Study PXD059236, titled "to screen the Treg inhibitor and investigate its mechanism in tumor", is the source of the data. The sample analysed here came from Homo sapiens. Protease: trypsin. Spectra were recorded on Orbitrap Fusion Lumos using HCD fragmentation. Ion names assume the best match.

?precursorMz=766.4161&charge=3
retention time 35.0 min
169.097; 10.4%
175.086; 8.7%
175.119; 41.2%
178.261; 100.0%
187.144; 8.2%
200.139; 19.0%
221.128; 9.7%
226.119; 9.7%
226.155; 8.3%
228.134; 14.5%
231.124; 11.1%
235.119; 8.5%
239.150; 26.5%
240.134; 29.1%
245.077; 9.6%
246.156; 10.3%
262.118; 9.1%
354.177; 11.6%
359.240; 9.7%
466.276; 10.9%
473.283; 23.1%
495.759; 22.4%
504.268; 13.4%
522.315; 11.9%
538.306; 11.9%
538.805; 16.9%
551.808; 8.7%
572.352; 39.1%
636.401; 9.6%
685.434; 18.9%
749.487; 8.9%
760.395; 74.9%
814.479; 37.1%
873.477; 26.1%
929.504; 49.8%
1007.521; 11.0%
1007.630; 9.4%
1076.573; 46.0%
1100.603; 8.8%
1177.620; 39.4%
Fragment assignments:
929.504  y8
1076.573  y9
175.119  y1
1177.620  y10
572.352  y5
814.479  y7
240.134  b2-NH3
239.150  b2-H2O
473.283  y4
495.759  b9-NH3++
200.139  internal NI-CO
685.434  y6
228.134  internal NI
504.268  b9++
354.177  b3-NH3
466.276  b4-H2O
246.156  y2
359.240  y3
245.077  internal DE
551.808  b10-H2O++
Best candidate: QKNIKHSGNITFDEIVNIAR
Posterior probability: 99%
Mods: none
Chemical formula: C100H165N31O31
Precursor mass error: -1.0 ppm
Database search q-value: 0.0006
From protein: Large ribosomal subunit protein uL11 (RPL12, P30050)
Observed mass: 2296.226 Da